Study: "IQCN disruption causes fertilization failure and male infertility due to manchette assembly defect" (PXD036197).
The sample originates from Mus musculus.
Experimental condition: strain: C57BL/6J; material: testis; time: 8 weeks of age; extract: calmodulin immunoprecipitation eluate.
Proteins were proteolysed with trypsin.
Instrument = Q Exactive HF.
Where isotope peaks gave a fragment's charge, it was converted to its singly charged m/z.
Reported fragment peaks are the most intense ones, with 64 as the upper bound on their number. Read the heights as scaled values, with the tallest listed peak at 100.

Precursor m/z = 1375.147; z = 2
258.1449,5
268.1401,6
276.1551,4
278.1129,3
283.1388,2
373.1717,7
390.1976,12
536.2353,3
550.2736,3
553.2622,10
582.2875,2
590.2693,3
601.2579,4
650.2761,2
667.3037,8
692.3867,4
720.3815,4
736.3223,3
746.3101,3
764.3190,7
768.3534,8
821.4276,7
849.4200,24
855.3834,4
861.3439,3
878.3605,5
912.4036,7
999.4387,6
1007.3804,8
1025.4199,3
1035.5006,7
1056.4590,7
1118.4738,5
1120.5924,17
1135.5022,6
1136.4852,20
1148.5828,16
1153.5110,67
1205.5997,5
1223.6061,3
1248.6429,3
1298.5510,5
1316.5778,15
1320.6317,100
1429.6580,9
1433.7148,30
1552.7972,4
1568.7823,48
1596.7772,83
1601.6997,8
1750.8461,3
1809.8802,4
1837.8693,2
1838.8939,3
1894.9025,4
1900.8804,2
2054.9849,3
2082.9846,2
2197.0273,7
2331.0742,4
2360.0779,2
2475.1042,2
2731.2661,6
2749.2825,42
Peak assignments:
y2+ 276.1551
y3+ 390.1976
y4+ 553.2622
y5+ 667.3037
y6+ 768.3534
y7+ 855.3834
y8+ 912.4036
y9+ 999.4387
y10+ 1056.4590
y11+ 1153.5110
y12+ 1316.5778
y13+ 1429.6580
y15+ 1601.6997
y17+ 1900.8804
b2+ 268.1401
b5+ 550.2736
b7+ 720.3815
b8+ 849.4200
b9+ 1035.5006
b10+ 1148.5828
b11+ 1205.5997
b12+ 1320.6317
b13+ 1433.7148
b14+ 1596.7772
b16+ 1750.8461
b17+ 1837.8693
b18+ 1894.9025
b20+ 2082.9846
b21+ 2197.0273
b22+ 2360.0779
y2-H2O+ 258.1449
y3-NH3+ 373.1717
y4-NH3+ 536.2353
y5-NH3+ 650.2761
y11-H2O+ 1135.5022
y11-NH3+ 1136.4852
b6-NH3+ 590.2693
a7+ 692.3867
a8+ 821.4276
a10+ 1120.5924
a14+ 1568.7823
a17+ 1809.8802
a20+ 2054.9849
precursor+ 2749.2825
internal NY 278.1129
internal PGQ 283.1388
internal PGQGLE 582.2875
Top hit: (pyro)-QRPGQGLEWIGDIYPGSGSTNYNEK (very high)
Mods: cyclisation to pyroglutamate on the N-terminus
Chemical formula: C121H177N33O41
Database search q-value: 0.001
Neutral mass: 2748.279 Da
Order not shown by the fragments: Q1-R2, P3-Q5, G6-L7, E24-K25